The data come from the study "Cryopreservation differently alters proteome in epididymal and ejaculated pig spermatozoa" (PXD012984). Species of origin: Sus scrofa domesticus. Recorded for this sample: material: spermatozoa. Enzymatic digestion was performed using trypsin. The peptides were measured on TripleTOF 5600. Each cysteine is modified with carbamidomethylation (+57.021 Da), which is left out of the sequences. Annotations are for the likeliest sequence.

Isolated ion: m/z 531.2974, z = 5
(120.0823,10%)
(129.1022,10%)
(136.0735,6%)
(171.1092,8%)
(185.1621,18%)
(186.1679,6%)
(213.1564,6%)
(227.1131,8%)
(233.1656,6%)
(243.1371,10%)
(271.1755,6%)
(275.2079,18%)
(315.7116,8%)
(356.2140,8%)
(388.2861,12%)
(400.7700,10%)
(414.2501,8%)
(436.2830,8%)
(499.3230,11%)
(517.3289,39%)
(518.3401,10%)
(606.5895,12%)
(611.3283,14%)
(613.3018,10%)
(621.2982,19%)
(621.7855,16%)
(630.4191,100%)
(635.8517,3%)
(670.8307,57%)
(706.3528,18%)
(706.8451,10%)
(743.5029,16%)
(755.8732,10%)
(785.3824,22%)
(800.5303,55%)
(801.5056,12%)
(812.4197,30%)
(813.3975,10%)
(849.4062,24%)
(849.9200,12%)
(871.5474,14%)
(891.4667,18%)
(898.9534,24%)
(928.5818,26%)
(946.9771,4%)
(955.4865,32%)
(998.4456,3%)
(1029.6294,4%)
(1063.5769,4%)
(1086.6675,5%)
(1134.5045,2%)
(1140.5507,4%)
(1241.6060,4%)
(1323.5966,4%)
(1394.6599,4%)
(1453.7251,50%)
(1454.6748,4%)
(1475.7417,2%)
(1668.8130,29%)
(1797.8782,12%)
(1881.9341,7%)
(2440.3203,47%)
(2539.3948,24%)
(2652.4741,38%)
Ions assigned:
y5 630.4191
y7 800.5303
b12 1453.7251
y22 2440.3203
y4 517.3289
b18(2+) 955.4865
b14(2+) 812.4197
y9 928.5818
y23 2539.3948
a2 185.1621
b16(2+) 891.4667
y2 275.2079
y6 743.5029
y8 871.5474
y3 388.2861
y4-H2O 499.3230
y1-H2O 129.1022
y7(2+) 400.7700
y5(2+) 315.7116
y8(2+) 436.2830
a2 13C 186.1679
b2 213.1564
y11 1086.6675
y10 1029.6294
b18-NH3(2+) 946.9771
b9-NH3 1063.5769
Best candidate: IVSRPEELREEDIGTGAGLLEIKK - 99%
Mods: none | Theoretical neutral mass: 2651.4494 Da | Precursor error: +0.5 ppm | Explained intensity: 55% | Backbone bonds with an ion: 13 of 23 | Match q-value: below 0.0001 | Precursor neutral mass: 2651.451 Da | Order taken from the database: S3-D12